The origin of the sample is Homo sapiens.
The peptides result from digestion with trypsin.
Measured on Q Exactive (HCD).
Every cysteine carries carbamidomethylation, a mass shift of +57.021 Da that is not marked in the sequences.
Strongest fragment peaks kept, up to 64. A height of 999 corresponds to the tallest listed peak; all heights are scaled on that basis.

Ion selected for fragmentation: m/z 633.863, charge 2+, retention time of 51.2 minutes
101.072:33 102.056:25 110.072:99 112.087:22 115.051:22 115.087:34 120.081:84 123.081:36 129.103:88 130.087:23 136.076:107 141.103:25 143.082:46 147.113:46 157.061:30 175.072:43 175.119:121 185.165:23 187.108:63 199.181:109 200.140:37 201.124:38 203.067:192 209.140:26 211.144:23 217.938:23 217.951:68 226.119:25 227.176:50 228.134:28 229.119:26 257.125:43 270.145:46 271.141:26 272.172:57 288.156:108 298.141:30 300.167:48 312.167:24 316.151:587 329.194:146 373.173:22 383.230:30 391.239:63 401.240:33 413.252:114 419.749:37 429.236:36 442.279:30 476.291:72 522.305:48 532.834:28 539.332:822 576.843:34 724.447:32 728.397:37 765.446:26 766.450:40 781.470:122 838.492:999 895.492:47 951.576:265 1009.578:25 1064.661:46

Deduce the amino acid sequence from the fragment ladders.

Taking the precursor at m/z 633.863 with its charge of 2+, we get a neutral mass of 1265.711 Da.

Reading the y ions from the C-terminus, with water plus a proton (19.018) as the start:
y1 175.119: +156.101 = R
y2 272.172: +97.053 = P
y3 329.194: +57.022 = G
y4 442.279: +113.085 = L/I
y5 539.332: +97.053 = P
y 781.470: +242.138 = a gap that could be E + L/I, or K + N
y 838.492: +57.022 = G
y 951.576: +113.084 = L/I
y 1064.661: +113.085 = L/I
Last y ion to MH+: 202.06 = a gap that could be A + M, or D + S

b series, N-terminal end first, starting from the mass of a proton (1.007):
b2 203.067: +202.060 = a gap that could be A + M, or D + S
b3 316.151: +113.084 = L/I
b4 429.236: +113.085 = L/I
b6 728.397: +299.161 = a gap that could be L/I + W

The steps fix (202.060 Da)LLG(242.138 Da)PLGPR, where a mass stands for residues that they leave open. Each L may be isoleucine.

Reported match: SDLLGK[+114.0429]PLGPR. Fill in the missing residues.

Gap 202.060 -> SD (202.059)
Gap 242.138 -> K[+114.0429] (242.138)
Whole peptide: calculated 1265.709 Da, measured 1265.711.

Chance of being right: 99%
Peaks accounted for:
112.087 immonium R-17
175.072 a2
175.119 y1
199.181 LL-28 internal
201.124 DL-28 internal
203.067 b2
211.144 PL internal
227.176 LL internal
229.119 DL internal
272.172 y2
288.156 a3
298.141 b3-18
300.167 GK[+114.0429] internal
312.167 y3-17
316.151 b3
329.194 y3
391.239 y6(2+)
401.240 a4
413.252 LGK[+114.0429] internal
419.749 y7(2+)
429.236 b4
442.279 y4
476.291 y8(2+)
522.305 y5-17
532.834 y9(2+)
539.332 y5
728.397 b6
781.470 y6
838.492 y7
951.576 y8
1064.661 y9